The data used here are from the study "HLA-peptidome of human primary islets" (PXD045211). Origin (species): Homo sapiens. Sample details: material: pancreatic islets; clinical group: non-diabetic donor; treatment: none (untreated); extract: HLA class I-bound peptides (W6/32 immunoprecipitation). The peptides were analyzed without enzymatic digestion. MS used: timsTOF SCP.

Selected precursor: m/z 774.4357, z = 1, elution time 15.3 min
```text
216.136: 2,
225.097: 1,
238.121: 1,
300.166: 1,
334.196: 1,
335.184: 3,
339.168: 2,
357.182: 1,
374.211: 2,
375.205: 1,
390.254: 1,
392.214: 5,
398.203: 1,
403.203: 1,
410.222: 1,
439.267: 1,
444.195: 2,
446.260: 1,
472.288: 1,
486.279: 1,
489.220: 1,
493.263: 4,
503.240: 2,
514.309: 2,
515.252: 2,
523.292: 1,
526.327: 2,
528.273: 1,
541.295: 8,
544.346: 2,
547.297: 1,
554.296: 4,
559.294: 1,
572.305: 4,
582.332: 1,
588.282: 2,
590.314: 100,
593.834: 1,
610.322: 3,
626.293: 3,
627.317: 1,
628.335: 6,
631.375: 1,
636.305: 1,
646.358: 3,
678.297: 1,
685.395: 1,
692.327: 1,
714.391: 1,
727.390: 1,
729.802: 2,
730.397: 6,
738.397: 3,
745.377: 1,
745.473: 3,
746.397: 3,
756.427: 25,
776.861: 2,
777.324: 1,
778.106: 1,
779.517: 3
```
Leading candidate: ALPTGTSK 99%
PTMs: none | Chemical formula: C33H59N9O12 | Matched intensity: 67% | Cleavages seen: 6 of 7 | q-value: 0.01 | Source protein: E3 ubiquitin-protein ligase SIAH1 (SIAH1, Q8IUQ4) | Residues: 8-15 | Residues the ladder does not order: A1-L2
Interpreted peaks: 590.31 (y6); 756.43 (precursor-H2O); 541.30 (b6); 628.34 (b7); 392.21 (y4); 572.31 (y6-H2O); 493.26 (y5); 610.32 (b7-H2O); 335.18 (y3); 374.21 (y4-H2O); 216.14 (y2-H2O); 357.18 (int(PTGT)); 523.29 (b6-H2O); 685.40 (y7-H2O)